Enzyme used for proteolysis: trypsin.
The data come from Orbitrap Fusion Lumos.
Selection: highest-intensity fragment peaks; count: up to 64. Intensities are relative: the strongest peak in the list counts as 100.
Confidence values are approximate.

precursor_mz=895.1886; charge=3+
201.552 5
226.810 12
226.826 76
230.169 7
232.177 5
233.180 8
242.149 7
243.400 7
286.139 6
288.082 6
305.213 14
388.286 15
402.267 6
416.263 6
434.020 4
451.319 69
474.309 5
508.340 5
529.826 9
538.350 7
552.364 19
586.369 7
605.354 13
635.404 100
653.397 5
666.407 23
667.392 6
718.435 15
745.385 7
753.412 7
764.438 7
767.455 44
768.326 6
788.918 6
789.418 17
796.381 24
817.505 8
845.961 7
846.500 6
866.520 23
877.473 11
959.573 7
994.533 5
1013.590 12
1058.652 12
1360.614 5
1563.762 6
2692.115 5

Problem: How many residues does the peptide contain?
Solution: Its length is 19 residues.

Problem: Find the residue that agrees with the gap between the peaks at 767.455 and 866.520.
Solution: Here the gap is 99.065, a match for valine (V) with its residue mass of 99.068.

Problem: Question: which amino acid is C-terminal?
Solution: Lysine, K.

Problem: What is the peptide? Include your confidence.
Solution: VLGDK[+304.2071]IQLVGDDLFVTNTK[+304.2071]
Estimated confidence: 0.99

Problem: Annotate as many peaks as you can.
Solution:
286.139,int. LGD
288.082,int. GDD
305.213,whole tag
451.319,y1
529.826,b7 2+
552.364,y2
586.369,b8 2+
605.354,int. GDK[+304.2071]
666.407,y3
718.435,int. LGDK[+304.2071]
767.455,y4
817.505,b5
866.520,y5
877.473,y13 2+
1013.590,y6
1058.652,b7